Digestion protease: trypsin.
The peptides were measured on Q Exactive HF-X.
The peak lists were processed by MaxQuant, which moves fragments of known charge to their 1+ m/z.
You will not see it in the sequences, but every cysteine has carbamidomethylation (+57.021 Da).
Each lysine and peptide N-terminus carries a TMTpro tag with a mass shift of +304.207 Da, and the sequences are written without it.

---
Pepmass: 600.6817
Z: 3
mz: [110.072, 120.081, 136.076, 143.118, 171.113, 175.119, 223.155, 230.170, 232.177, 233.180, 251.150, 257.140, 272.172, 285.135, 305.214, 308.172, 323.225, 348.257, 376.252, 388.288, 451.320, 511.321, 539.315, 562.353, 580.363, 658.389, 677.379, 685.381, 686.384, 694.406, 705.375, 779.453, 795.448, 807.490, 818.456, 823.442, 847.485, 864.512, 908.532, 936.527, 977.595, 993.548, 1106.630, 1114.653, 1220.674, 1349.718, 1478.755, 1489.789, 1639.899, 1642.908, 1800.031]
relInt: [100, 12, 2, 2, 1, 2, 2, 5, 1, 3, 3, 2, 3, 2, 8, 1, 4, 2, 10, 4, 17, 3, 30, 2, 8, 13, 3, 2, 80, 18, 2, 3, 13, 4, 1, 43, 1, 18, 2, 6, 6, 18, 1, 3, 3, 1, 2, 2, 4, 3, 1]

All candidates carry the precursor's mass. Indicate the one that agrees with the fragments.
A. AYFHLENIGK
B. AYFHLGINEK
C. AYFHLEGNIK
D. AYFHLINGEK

B (AYFHLGINEK).

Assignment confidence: 0.99
Annotation: 110.072 -> Imm-H, 120.081 -> Imm-F, 136.076 -> Imm-Y, 143.118 -> internal LG-CO, 171.113 -> internal LG, 223.155 -> internal HL-CO, 251.150 -> internal HL, 257.140 -> internal FH-CO, 285.135 -> internal FH, 305.214 -> cleaved tag, 308.172 -> internal HLG, 348.257 -> a1, 376.252 -> b1, 451.320 -> y1, 511.321 -> a2, 539.315 -> b2, 562.353 -> y2-H2O, 580.363 -> y2, 658.389 -> a3, 677.379 -> y3-NH3, 686.384 -> b3, 694.406 -> y3, 795.448 -> a4, 807.490 -> y4, 823.442 -> b4, 847.485 -> y5-NH3, 864.512 -> y5, 908.532 -> a5, 936.527 -> b5, 977.595 -> y6, 993.548 -> b6, 1106.630 -> b7, 1114.653 -> y7, 1220.674 -> b8, 1349.718 -> b9, 1800.031 -> prec